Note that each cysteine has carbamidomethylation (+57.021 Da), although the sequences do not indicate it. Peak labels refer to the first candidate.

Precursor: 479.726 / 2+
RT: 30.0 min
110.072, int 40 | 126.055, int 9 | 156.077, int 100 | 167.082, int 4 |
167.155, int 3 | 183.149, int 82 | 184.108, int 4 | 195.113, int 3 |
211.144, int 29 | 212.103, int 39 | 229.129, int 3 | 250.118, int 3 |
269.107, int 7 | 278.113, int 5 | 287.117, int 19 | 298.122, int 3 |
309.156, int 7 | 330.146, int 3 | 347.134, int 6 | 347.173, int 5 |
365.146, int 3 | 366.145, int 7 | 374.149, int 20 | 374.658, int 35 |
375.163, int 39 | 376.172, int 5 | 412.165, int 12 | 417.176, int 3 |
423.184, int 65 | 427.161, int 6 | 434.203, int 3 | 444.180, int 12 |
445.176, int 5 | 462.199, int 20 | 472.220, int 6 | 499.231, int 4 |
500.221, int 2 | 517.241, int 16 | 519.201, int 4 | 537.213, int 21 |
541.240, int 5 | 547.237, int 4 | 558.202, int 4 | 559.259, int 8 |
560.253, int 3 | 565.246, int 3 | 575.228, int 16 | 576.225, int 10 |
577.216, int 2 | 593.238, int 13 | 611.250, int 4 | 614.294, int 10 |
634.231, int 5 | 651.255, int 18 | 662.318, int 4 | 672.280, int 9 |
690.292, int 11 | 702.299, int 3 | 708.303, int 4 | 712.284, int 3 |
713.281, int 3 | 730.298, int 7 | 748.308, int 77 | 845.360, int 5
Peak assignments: y1 = 156.077, a2 = 183.149, y6 = 748.308, y7++ = 423.184, imm H = 110.072, internal PN = 212.103, y6++ = 374.658, b2 = 211.144, y4 = 537.213, y3 = 374.149, internal PNYS = 462.199, y2 = 287.117, y5 = 651.255, internal PNYSM = 593.238, internal PPNYSM = 690.292, y6-H2O = 730.298, internal PPN = 309.156, y6-NH3++ = 366.145, y4++ = 269.107, internal NYS-H2O = 347.134, internal PPNY = 472.220, y5-NH3 = 634.231, y7 = 845.360, internal NY = 278.113, internal PN-CO = 184.108, y4-H2O = 519.201, internal PP = 195.113, internal NY-CO = 250.118, internal NYS = 365.146
Peptide matches: {"LPPNYSMH": "very strong, 99%"}
Elemental formula: C43H63N11O12S
Calculated monoisotopic mass: 957.4378 Da
Bonds covered: 7 of 7
Protein: Dedicator of cytokinesis protein 8 (DOCK8, Q8NF50)
Protein positions: 693-700
Order not shown by the fragments: none

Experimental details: The sample material stems from Homo sapiens. The data were collected using HCD fragmentation.